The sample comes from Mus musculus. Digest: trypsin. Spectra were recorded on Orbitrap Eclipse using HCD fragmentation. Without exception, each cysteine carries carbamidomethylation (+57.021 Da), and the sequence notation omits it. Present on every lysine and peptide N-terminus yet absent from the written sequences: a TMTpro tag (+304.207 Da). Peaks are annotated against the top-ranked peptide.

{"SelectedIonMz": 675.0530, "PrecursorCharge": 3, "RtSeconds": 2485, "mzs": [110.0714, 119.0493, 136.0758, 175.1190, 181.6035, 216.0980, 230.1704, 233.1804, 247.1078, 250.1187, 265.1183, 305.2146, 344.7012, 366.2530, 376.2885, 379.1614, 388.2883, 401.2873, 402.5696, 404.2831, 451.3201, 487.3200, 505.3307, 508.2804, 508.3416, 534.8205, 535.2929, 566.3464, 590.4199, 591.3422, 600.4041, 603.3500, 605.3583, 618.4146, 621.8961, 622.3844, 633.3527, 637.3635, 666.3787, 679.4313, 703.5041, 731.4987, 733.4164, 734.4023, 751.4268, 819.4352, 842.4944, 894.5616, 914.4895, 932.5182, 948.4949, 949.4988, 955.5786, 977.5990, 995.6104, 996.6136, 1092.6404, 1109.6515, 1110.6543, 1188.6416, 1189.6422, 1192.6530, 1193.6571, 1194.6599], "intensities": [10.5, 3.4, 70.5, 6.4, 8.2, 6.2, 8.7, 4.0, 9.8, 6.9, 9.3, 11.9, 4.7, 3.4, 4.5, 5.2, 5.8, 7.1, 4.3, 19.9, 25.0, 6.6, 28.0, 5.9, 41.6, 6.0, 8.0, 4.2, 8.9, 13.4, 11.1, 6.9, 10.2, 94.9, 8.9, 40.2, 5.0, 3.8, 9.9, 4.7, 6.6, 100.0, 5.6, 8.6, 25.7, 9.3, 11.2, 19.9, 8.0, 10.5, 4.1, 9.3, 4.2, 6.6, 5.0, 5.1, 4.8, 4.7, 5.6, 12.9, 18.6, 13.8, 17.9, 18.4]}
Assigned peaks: 451.3201 y1 +K, 508.3416 y2 +G, 622.3844 y3 +N, 751.4268 y4 +E, 914.4895 y5 +Y, 404.2831 b1 +V, 505.3307 b2 +T, 618.4146 b3 +L, 731.4987 b4 +I, 894.5616 b5 +Y, 995.6104 b6 +T, 1109.6515 b7 +N, 605.3583 y3-NH3, 733.4164 y4-H2O, 734.4023 y4-NH3, 487.3200 b2-H2O, 600.4041 b3-H2O, 977.5990 b6-H2O, 376.2885 a1, 590.4199 a3, 703.5041 a4, 216.0980 int. TN, 247.1078 int. YT-H2O, 265.1183 int. YT, 379.1614 int. YTN, 136.0758 Y immonium, 305.2146 tag ion, 996.6136 b6 iso1, 1110.6543 b7 iso1
Proposed peptide: VTLIYTNYENGK
P(correct): 99%
Modifications: only the fixed ones | Precursor error: +4.4 ppm | Matched intensity: 68% | Species: Mus musculus | Precursor neutral mass: 2022.137 Da | Termini: one end was not made by the enzyme